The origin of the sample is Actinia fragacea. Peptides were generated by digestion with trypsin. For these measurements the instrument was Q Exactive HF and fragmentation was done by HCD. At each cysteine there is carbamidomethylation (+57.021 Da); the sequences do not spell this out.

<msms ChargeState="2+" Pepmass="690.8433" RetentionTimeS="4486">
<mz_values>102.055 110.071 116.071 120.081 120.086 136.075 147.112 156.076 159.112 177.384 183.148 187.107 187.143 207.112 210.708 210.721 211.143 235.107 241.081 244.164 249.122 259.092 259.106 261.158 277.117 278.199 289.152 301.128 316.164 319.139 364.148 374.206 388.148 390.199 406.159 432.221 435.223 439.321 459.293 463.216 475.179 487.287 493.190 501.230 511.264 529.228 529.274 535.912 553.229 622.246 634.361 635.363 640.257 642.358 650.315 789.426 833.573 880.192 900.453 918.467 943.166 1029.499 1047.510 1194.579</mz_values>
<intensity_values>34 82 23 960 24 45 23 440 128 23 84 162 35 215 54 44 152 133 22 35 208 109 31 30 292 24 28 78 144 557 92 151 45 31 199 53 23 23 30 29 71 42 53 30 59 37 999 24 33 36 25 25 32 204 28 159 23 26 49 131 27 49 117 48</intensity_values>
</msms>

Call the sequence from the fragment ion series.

The neutral mass is 1379.672 Da for the 2+ precursor at m/z 690.8433.

Beginning at water plus a proton (19.018), read the y ions from the C-terminus:
y1 156.076: +137.058 = H
y2 319.139: +163.063 = Y
y3 432.221: +113.082 = L/I
y4 529.274: +97.053 = P
y5 642.358: +113.084 = L/I
y6 789.426: +147.068 = F
y7 918.467: +129.041 = E
y8 1047.510: +129.043 = E
y9 1194.579: +147.069 = F
Delta mass, final y ion to intact peptide (MH+): 186.10 = a gap that may be S + V (this step gives no order)

Starting from a proton (1.007), the b series reads from the N-terminus:
b2 187.107: +186.100 = a gap that may be S + V (this step gives no order)
b4 463.216: +276.109 = a gap that may be E + F (this step gives no order)

Together the steps give <gap 186.100>FEEFLPLYH, with each open stretch written as its mass. Leu and Ile weigh the same, so both are written L.

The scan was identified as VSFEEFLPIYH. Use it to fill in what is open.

186.100: VS, 186.100 by calculation
Whole peptide: calculated 1379.676 Da, measured 1379.672.

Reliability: confident
Peak annotations:
ion	m/z
y1 +H	156.076
y2 +Y	319.139
y3 +I	432.221
y4 +P	529.274
y5 +L	642.358
y6 +F	789.426
y7 +E	918.467
y8 +E	1047.510
y9 +F	1194.579
b2 +VS	187.107
b4 +FE	463.216
y2-H2O	301.128
y4-H2O	511.264
y7-H2O	900.453
y8-H2O	1029.499
b3-H2O	316.164
a2	159.112
a4	435.223
internal-LP-CO	183.148
internal-SF-CO	207.112
internal-LP	211.143
internal-SF	235.107
internal-EE-H2O	241.081
internal-FE-CO	249.122
internal-EE	259.092
internal-FE-H2O	259.106
internal-FL	261.158
internal-FE	277.117
internal-SFE	364.148
internal-PIY	374.206
internal-FEE-H2O	388.148
internal-EFL	390.199
internal-FEE	406.159
internal-LPIY	487.287
internal-SFEE	493.190
internal-FEEF	553.229
E immonium	102.055
H immonium	110.071
F immonium	120.081
Y immonium	136.075